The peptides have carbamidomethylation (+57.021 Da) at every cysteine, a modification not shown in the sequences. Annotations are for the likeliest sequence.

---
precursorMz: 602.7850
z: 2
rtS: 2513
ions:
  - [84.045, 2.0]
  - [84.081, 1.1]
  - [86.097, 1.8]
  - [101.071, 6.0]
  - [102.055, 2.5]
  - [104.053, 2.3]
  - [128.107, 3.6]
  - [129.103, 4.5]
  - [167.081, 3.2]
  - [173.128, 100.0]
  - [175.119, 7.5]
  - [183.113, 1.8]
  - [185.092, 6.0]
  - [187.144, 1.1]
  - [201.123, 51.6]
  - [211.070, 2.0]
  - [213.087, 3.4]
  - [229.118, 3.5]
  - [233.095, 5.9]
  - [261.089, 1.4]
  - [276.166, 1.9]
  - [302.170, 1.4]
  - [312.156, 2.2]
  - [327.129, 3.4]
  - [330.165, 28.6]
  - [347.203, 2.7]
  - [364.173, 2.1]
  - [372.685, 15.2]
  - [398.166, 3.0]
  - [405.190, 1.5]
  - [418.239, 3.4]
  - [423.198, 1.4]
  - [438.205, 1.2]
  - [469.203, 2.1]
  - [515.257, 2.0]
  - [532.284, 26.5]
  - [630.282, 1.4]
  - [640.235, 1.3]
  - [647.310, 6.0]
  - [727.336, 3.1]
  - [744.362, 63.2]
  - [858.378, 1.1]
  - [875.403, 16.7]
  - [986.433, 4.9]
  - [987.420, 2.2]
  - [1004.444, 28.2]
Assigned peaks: [(175.119, "y1+ +R"), (276.166, "y2+ +T"), (347.203, "y3+ +A"), (418.239, "y4+ +A"), (532.284, "y5+ +N"), (647.310, "y6+ +D"), (744.362, "y7+ +P"), (372.685, "y7++"), (875.403, "y8+ +M"), (438.205, "y8++"), (1004.444, "y9+ +E"), (201.123, "b2+ +TV"), (330.165, "b3+ +E"), (515.257, "y5-NH3+"), (630.282, "y6-NH3+"), (727.336, "y7-NH3+"), (364.173, "y7-NH3++"), (986.433, "y9-H2O+"), (987.420, "y9-NH3+"), (183.113, "b2-H2O+"), (312.156, "b3-H2O+"), (173.128, "a2+"), (302.170, "a3+"), (185.092, "PD-CO internal"), (213.087, "PD internal"), (229.118, "VE internal"), (233.095, "EM-CO internal"), (261.089, "EM internal"), (327.129, "PDN internal"), (398.166, "PDNA internal"), (469.203, "PDNAA internal"), (84.045, "imm E-H2O"), (102.055, "imm E"), (104.053, "imm M")]
Ranked matches:
* TVEMPDNAATR, probability 0.99
Elemental formula: C48H81N15O19S | Monoisotopic mass: 1203.5554 Da | Bonds covered: 9 of 10 | Neutral mass: 1203.555 Da

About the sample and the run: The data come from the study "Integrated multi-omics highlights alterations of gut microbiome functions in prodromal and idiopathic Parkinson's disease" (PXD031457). Experimental condition: organism: human gut metagenome; material: feces; clinical group: idiopathic REM sleep behaviour disorder. Proteolysis: trypsin. Acquired on Q Exactive HF.